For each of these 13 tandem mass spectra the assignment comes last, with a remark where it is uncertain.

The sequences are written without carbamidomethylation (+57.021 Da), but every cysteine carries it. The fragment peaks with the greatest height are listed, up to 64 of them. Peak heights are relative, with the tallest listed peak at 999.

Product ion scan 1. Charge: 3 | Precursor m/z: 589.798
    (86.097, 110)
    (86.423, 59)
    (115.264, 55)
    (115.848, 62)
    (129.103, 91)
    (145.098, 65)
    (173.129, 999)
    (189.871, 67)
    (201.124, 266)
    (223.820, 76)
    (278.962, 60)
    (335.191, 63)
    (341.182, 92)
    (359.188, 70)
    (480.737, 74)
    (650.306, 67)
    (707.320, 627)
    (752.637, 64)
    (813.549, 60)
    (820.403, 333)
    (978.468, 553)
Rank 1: no peptide assigned

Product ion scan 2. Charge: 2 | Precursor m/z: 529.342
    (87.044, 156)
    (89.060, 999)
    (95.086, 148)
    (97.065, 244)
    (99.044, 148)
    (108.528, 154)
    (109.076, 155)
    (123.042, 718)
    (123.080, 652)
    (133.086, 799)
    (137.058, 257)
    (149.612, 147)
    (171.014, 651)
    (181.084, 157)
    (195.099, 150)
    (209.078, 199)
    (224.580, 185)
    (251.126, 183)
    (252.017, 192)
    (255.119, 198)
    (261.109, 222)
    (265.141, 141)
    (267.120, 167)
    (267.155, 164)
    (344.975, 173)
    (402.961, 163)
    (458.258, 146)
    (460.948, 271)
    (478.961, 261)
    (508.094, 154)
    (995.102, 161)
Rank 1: unidentified

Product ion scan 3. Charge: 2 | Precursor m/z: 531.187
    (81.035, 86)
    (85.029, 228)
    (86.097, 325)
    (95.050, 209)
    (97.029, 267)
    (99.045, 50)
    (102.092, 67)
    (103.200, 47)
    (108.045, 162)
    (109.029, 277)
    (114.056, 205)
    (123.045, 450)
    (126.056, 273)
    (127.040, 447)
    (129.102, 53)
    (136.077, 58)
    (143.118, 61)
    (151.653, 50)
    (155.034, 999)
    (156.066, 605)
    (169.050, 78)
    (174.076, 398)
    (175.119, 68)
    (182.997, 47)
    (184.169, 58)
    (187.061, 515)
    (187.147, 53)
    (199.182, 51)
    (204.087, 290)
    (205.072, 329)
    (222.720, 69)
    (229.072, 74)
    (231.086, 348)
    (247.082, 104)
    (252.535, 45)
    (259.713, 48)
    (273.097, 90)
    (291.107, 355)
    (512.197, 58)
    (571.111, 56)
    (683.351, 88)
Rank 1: unknown

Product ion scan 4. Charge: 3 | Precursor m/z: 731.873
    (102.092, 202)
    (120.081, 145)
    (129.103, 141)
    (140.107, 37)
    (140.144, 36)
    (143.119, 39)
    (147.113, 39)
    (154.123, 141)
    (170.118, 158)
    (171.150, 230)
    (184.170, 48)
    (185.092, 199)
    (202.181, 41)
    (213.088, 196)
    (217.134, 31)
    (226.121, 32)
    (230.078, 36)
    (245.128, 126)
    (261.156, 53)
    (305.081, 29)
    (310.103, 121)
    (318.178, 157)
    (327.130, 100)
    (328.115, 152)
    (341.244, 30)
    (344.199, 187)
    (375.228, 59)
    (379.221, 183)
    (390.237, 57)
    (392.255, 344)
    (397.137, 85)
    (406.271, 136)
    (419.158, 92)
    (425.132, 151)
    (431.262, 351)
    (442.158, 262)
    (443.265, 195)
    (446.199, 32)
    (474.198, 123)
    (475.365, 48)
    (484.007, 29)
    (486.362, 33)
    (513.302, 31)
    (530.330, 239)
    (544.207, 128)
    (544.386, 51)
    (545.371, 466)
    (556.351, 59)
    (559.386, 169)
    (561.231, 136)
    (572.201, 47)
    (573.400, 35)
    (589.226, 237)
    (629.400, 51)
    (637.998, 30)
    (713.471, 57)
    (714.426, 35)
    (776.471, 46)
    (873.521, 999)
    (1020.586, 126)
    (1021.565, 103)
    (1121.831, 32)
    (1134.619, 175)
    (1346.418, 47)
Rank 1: no confident match

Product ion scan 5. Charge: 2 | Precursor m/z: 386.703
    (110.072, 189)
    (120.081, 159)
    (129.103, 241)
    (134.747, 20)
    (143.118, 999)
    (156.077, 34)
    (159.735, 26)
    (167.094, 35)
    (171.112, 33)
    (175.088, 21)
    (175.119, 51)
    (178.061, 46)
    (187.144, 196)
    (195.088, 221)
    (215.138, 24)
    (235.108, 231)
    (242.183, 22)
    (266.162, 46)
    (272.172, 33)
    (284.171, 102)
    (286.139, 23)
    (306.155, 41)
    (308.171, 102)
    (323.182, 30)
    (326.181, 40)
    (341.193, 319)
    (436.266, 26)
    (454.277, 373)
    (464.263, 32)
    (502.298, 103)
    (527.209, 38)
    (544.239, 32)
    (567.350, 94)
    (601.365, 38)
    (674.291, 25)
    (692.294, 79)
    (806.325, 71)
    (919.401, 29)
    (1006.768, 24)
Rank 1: no confident match

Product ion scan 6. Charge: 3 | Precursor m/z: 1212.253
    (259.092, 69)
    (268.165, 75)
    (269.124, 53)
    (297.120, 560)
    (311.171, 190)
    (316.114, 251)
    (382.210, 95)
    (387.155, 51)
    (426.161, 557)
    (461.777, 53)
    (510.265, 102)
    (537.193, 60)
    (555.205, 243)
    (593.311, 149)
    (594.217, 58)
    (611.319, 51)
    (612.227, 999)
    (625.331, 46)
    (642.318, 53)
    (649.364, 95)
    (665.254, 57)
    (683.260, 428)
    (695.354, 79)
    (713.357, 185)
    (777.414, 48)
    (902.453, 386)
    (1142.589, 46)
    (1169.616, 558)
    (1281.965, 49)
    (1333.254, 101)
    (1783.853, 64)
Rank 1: unknown

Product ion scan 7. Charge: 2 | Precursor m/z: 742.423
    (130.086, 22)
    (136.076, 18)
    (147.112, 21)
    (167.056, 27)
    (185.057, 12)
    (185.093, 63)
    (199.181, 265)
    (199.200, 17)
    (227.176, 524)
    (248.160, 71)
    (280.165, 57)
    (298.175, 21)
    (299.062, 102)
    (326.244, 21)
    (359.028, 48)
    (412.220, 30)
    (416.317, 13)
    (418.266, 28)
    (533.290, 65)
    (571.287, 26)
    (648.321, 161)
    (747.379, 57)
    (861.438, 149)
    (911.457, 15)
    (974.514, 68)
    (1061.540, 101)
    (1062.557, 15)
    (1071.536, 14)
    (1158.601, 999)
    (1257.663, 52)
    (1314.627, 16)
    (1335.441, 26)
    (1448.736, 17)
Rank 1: unidentified

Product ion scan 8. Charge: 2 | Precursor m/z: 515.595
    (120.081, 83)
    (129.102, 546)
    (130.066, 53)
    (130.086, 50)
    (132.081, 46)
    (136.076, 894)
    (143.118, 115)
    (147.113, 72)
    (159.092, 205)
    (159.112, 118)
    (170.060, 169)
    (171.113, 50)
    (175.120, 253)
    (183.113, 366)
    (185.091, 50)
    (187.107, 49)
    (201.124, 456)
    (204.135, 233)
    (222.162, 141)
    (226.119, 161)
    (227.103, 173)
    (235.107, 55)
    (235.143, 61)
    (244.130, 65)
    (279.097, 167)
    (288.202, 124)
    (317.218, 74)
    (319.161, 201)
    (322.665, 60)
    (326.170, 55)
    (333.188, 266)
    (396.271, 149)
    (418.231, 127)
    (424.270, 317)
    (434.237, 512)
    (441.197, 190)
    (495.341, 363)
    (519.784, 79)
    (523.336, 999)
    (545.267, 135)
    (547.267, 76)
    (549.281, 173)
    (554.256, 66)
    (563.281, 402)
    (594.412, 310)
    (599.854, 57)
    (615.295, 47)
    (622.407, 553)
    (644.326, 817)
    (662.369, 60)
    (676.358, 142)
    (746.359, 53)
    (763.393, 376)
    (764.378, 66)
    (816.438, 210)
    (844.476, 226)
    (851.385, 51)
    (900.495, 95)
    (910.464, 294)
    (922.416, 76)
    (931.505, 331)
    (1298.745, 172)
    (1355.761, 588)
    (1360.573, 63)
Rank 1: no peptide assigned

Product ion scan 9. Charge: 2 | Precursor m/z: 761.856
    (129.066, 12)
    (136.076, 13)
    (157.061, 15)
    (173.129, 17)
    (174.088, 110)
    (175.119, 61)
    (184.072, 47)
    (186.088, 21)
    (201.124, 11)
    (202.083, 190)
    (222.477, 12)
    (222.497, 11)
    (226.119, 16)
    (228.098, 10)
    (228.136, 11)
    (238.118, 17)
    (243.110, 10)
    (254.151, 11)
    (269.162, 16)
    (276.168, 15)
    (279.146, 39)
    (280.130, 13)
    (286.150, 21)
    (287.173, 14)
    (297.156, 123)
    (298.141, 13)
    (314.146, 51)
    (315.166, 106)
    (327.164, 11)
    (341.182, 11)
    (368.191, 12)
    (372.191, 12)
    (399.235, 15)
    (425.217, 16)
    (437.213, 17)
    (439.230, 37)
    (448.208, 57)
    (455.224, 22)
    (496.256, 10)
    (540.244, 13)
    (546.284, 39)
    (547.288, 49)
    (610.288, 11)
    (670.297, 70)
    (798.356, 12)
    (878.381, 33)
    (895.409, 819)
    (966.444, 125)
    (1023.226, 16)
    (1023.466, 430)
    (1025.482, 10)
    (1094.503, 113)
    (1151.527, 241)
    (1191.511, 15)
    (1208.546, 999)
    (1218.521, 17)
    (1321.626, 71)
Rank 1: no confident match

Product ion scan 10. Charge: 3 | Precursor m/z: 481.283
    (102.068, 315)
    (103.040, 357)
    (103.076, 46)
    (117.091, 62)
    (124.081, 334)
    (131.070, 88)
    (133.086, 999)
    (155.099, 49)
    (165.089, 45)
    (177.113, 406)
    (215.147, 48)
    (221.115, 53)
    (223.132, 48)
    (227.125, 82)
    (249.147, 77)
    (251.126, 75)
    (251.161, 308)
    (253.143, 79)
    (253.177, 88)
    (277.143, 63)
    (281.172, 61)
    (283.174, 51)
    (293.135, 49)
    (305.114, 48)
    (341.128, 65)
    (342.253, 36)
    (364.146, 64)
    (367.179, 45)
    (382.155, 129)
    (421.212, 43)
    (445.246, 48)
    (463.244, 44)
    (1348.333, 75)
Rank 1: no peptide assigned

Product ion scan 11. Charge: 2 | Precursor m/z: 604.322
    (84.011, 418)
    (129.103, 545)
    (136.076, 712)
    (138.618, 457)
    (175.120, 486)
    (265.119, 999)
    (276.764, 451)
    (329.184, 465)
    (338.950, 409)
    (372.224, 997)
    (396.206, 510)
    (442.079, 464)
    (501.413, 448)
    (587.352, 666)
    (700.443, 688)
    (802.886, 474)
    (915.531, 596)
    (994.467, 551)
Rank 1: no peptide assigned

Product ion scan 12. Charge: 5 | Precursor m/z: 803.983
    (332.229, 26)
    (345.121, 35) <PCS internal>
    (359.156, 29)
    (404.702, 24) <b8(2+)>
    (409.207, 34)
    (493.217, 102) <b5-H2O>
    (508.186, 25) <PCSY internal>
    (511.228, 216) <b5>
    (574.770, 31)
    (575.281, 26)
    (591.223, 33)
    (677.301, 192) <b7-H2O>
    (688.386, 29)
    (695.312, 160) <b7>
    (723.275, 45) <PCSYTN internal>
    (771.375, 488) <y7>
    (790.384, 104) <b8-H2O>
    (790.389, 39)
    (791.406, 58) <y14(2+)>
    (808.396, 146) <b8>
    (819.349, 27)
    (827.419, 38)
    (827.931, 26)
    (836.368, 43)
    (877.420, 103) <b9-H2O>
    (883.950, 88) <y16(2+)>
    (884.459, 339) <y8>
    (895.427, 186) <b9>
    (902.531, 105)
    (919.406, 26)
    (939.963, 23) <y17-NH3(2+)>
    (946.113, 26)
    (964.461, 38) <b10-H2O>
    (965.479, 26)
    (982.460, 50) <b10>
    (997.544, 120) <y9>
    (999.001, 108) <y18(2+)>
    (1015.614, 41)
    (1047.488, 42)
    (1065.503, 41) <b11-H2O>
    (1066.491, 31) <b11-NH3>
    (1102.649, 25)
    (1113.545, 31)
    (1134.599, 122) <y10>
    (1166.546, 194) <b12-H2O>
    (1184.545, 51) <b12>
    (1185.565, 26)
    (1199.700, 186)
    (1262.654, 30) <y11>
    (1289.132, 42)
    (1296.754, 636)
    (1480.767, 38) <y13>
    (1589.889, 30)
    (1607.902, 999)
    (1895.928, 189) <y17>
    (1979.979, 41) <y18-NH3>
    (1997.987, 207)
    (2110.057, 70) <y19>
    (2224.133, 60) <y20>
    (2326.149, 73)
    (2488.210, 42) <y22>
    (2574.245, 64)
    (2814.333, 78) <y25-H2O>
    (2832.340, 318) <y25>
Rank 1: HTNSAPSISSTTPCSYTNLTENATAFQHILPSSTSHR
How sure: firm, 99%

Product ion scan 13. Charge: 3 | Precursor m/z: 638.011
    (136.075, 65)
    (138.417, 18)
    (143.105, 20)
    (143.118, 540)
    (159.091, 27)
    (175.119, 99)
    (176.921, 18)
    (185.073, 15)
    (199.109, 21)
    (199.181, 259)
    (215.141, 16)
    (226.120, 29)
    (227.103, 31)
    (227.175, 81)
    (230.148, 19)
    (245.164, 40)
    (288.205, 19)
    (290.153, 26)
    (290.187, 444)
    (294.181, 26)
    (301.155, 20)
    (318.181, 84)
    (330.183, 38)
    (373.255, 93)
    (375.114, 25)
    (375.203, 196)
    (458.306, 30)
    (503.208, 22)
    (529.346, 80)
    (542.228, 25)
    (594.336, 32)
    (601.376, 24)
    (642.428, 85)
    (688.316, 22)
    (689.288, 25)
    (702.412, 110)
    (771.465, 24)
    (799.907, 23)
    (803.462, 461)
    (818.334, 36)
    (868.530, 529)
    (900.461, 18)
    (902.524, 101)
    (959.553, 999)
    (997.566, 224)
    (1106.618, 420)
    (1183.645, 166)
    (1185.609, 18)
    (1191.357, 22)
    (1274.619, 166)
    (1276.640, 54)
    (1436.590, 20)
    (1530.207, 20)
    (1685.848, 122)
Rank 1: no reliable match

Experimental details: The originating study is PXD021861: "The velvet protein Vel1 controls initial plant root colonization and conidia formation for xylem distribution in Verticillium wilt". Species: Verticillium dahliae JR2. The study characterises the four velvet proteins of the plant-pathogenic fungus Verticillium dahliae (Vel1, Vel2, Vel3, Vos1) in development, secondary metabolism and tomato infection. For the proteomics part, GFP-tagged velvet proteins were affinity-purified from vegetative mycelium with GFP-Trap beads and compared with free GFP and wild-type controls to find interaction partners. Enzyme used for proteolysis: trypsin. The spectra were recorded on Q Exactive HF. The peak lists were processed by MaxQuant, which moves fragments of known charge to their 1+ m/z.